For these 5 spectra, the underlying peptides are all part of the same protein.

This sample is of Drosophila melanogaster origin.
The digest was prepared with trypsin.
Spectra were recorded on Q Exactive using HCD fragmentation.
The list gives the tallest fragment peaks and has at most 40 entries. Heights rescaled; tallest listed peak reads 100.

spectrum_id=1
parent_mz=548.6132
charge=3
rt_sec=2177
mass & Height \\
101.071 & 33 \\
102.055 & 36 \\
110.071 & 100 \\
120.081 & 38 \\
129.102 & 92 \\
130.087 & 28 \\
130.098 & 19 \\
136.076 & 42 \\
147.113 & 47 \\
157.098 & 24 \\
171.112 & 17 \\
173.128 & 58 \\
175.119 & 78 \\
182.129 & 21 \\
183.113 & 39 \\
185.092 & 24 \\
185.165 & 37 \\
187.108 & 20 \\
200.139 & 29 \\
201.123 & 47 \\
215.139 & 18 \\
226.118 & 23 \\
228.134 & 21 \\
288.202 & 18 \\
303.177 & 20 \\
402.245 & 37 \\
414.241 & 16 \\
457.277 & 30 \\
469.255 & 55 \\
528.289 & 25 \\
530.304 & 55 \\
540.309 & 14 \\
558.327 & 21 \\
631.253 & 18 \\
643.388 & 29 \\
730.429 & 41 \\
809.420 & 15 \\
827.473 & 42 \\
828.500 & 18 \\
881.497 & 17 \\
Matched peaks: 175.119 is y(1) +R; 303.177 is y(2) +Q; 402.245 is y(3) +V; 530.304 is y(4) +Q; 643.388 is y(5) +L; 827.473 is y(7) +PS; 414.241 is y(7)²⁺; 631.253 is b(5); 226.118 is b(2)-H2O; 101.071 is imm Q; 102.055 is imm E
Best candidate: DKEEEVSPSLQVQR, 0.99

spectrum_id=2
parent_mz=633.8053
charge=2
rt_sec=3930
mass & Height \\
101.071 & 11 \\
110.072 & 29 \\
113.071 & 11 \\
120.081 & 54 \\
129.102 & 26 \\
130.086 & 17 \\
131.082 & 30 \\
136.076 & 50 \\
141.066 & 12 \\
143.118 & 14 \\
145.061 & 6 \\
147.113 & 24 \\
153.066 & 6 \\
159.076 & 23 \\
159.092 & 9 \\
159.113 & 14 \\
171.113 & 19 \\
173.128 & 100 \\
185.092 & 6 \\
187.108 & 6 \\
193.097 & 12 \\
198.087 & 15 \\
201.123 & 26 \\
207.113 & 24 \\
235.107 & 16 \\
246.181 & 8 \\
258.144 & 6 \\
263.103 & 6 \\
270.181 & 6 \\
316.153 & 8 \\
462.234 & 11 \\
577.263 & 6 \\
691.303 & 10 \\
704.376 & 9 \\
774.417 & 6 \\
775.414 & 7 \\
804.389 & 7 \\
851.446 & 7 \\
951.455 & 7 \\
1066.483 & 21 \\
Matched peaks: 147.113 is y(1) +K; 462.234 is y(3) +WE; 577.263 is y(4) +D; 691.303 is y(5) +N; 804.389 is y(6) +L; 951.455 is y(7) +F; 1066.483 is y(8) +D; 201.123 is b(2) +TV; 316.153 is b(3) +D; 129.102 is y(1)-H2O; 130.086 is y(1)-NH3; 258.144 is y(2)-H2O; 173.128 is a(2); 235.107 is internal-DF-CO; 263.103 is internal-DF; 120.081 is imm F; 159.092 is imm W
Best candidate: TVDFLNDWEK, 0.99

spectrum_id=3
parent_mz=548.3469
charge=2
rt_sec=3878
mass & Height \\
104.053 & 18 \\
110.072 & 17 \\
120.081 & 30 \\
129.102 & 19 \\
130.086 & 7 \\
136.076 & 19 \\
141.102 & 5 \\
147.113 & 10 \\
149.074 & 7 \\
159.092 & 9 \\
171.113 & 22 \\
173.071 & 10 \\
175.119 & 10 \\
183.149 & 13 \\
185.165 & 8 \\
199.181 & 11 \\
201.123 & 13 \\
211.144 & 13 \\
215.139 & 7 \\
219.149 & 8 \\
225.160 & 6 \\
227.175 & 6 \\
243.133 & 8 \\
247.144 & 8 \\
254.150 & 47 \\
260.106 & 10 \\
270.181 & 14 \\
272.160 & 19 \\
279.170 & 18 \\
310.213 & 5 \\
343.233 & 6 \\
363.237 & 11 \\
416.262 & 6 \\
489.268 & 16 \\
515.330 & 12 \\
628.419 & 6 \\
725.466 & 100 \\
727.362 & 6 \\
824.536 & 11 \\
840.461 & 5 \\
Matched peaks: 175.119 is y(1) +R; 416.262 is y(4) +AGL; 515.330 is y(5) +V; 628.419 is y(6) +L; 725.466 is y(7) +P; 363.237 is y(7)²⁺; 824.536 is y(8) +V; 272.160 is b(3) +ASI; 254.150 is b(3)-H2O; 310.213 is internal-IVP
Best candidate: ASIVPLVAGLR, 0.99

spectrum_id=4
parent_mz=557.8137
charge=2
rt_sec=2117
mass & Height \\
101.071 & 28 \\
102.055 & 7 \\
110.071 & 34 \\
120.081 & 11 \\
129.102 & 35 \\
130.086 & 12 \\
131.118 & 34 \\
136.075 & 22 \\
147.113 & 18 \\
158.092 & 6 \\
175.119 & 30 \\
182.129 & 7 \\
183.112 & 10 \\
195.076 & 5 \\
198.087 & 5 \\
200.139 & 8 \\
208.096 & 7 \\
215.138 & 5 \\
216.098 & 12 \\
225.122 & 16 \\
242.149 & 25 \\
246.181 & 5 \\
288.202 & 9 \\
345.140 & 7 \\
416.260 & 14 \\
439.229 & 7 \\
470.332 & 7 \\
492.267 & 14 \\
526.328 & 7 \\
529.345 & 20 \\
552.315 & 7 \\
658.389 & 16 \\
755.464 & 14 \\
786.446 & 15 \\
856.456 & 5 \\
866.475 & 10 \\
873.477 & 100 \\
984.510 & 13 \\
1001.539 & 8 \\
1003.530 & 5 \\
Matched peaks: 175.119 is y(1) +R; 288.202 is y(2) +I; 416.260 is y(3) +Q; 529.345 is y(4) +I; 658.389 is y(5) +E; 786.446 is y(6) +Q; 873.477 is y(7) +S; 1001.539 is y(8) +Q; 242.149 is b(2) +IQ; 158.092 is y(1)-NH3; 856.456 is y(7)-NH3; 984.510 is y(8)-NH3; 492.267 is y(8)-H2O²⁺; 225.122 is b(2)-NH3; 439.229 is b(4)-H2O; 198.087 is internal-QS-H2O; 216.098 is internal-QS; 345.140 is internal-SQE; 101.071 is imm Q; 102.055 is imm E
Best candidate: IQSQEIQIR, 0.99

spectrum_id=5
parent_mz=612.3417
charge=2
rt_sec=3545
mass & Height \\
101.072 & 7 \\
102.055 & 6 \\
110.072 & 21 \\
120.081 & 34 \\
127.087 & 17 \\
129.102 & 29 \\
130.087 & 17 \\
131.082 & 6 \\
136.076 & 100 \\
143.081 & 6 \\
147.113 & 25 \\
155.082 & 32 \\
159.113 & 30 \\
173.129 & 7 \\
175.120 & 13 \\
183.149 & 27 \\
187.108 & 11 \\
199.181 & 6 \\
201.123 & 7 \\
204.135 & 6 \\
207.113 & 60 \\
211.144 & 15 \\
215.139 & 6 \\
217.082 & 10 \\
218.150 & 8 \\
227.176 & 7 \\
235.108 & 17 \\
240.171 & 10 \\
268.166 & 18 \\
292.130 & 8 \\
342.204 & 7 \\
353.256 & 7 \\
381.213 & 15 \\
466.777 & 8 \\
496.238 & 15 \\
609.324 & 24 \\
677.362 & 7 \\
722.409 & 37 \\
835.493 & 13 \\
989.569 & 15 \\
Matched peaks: 147.113 is y(1) +K; 218.150 is y(2) +A; 381.213 is y(3) +Y; 496.238 is y(4) +D; 609.324 is y(5) +I; 722.409 is y(6) +I; 835.493 is y(7) +I; 466.777 is y(8)²⁺ +P; 989.569 is y(9) +G; 235.108 is b(2) +AY; 292.130 is b(3) +G; 129.102 is y(1)-H2O; 130.087 is y(1)-NH3; 201.123 is y(2)-NH3; 207.113 is a(2); 127.087 is internal-GP-CO; 155.082 is internal-GP; 183.149 is internal-PI-CO; 199.181 is internal-II-CO; 211.144 is internal-PI; 227.176 is internal-II; 268.166 is internal-GPI; 342.204 is internal-IID; 136.076 is imm Y
Best candidate: AYGPIIIDYAK, 0.90

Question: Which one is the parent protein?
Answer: Dynein heavy chain, cytoplasmic (Dhc64C, P37276).